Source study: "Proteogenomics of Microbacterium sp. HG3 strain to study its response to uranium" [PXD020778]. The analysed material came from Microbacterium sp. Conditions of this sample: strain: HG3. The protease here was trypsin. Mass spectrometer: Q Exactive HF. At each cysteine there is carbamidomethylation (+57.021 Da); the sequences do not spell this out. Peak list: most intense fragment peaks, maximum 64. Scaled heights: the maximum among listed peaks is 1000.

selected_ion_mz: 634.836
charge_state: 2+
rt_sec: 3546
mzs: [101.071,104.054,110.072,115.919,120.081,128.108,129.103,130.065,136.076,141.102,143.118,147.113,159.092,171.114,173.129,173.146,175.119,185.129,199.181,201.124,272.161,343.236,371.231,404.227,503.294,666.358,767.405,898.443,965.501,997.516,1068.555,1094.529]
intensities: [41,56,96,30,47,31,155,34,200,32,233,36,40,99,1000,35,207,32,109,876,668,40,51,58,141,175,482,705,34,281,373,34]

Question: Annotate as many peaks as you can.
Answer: immonium Q = 101.071; immonium M = 104.054; immonium Y = 136.076; AV-CO internal = 143.118; AV internal = 171.114; a2 = 173.129; y1 = 175.119; IA internal = 185.129; b2 = 201.124; b3 = 272.161; a4 = 343.236; b4 = 371.231; y3 = 404.227; y4 = 503.294; y5 = 666.358; y6 = 767.405; y7 = 898.443; y8 = 997.516; y9 = 1068.555

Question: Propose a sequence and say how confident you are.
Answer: SIAVMTYVTQR (99%)

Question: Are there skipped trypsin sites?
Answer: None.